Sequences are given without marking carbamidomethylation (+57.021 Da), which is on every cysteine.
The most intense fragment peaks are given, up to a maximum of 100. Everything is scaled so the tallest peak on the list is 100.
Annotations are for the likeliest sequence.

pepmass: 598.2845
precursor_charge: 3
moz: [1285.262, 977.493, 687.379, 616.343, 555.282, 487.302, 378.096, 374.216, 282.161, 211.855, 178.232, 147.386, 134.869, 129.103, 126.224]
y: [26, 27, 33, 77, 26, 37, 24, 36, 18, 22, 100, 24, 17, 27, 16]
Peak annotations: 374.216 [y3]; 487.302 [y4]; 616.343 [y5]; 687.379 [y6]; 378.096 [int. DDM(+15.99)]
Candidates: {"IKDDM(+15.99)PTSSDAEIQAR": 0.90}
PTMs: oxidation on M5; Error: +0.4 ppm; Bond coverage: 4 of 15; Protein match: Abscission/NoCut checkpoint regulator (LOC113506731, A0A7E5WWY3); Neutral mass: 1791.832 Da; Stretches of unproven order: I1-D10, Q14-R16

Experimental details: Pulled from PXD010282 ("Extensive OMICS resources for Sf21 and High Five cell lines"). Species listed for the study: Spodoptera frugiperda and Trichoplusia ni. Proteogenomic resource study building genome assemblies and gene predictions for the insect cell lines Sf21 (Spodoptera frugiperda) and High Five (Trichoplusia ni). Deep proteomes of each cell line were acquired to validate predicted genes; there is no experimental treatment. Proteins were subjected to digestion with trypsin. Charge deconvolution was applied to those fragments whose charge was readable.